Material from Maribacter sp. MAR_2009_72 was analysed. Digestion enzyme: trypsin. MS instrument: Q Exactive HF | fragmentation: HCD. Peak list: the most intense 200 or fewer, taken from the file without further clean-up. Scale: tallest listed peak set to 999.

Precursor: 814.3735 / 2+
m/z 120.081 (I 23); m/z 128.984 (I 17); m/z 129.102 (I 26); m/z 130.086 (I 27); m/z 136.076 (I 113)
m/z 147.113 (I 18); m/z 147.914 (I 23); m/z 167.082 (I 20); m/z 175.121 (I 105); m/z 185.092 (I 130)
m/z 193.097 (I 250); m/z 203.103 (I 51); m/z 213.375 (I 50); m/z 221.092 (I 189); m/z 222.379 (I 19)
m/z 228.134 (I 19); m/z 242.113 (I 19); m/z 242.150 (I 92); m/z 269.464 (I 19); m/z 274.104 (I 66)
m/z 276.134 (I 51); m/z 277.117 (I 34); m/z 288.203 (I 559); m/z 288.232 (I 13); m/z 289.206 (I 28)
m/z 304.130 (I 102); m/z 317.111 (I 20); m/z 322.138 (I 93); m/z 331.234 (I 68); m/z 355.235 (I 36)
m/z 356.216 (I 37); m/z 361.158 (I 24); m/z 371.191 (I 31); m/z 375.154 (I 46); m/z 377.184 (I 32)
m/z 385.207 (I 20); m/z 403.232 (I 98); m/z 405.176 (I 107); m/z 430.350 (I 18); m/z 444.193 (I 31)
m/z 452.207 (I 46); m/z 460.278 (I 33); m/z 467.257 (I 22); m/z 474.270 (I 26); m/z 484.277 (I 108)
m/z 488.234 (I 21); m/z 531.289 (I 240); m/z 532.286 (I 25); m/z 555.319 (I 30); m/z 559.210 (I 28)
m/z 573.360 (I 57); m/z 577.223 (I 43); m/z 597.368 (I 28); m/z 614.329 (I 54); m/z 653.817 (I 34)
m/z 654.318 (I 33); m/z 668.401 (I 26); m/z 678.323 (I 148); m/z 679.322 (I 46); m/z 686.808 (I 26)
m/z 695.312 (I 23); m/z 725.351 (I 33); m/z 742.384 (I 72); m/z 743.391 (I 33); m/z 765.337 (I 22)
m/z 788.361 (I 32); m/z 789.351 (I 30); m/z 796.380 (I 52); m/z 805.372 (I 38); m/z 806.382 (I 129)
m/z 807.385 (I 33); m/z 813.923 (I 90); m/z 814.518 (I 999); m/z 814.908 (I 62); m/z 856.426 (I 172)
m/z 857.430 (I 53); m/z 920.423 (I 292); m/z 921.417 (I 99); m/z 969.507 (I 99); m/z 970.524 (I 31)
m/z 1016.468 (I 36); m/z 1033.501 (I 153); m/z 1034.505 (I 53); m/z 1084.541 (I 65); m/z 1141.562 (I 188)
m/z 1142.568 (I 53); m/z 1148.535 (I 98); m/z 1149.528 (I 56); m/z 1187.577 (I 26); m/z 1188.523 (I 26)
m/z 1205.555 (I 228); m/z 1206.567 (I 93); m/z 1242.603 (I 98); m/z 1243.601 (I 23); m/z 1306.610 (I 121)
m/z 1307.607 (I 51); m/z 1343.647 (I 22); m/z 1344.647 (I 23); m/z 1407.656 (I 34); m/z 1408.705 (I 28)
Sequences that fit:
  GYTTGDLNQM(+15.99)GADLR, 0.99
PTMs: oxidation on M10
Calculated mass: 1626.7308 Da
Error: +1.0 ppm
Cleavages seen: 13 of 14
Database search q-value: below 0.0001
Measured neutral mass: 1626.732 Da
Residues the ladder does not order: G1-Y2
Assigned peaks:
175.12,y1 +R
288.20,y2 +L
403.23,y3 +D
474.27,y4 +A
531.29,y5 +G
678.32,y6 +M(+15.99)
806.38,y7 +Q
920.42,y8 +N
1033.50,y9 +L
1148.54,y10 +D
1205.56,y11 +G
1306.61,y12 +T
653.82,y12++
1407.66,y13 +T
221.09,b2 +GY
322.14,b3 +T
614.33,y6-CH4SO
742.38,y7-CH4SO
788.36,y7-H2O
789.35,y7-NH3
856.43,y8-CH4SO
452.21,y8-NH3++
969.51,y9-CH4SO
1016.47,y9-NH3
1084.54,y10-CH4SO
1141.56,y11-CH4SO
1188.52,y11-NH3
1242.60,y12-CH4SO
1343.65,y13-CH4SO
304.13,b3-H2O
405.18,b4-H2O
577.22,b6-H2O
193.10,a2
805.37,parent-H2O++
185.09,internal-TT-H2O
203.10,internal-TT
228.13,internal-LN
274.10,internal-TGD
375.15,internal-TTGD
136.08,imm. Y
289.21,y2 M+1
654.32,y12++ M+1
679.32,y6 M+1
743.39,y7-CH4SO M+1
807.39,y7 M+1
857.43,y8-CH4SO M+1
1034.51,y9 M+1
1142.57,y11-CH4SO M+1
1149.53,y10 M+1
1206.57,y11 M+1
1243.60,y12-CH4SO M+1
1307.61,y12 M+1
1344.65,y13-CH4SO M+1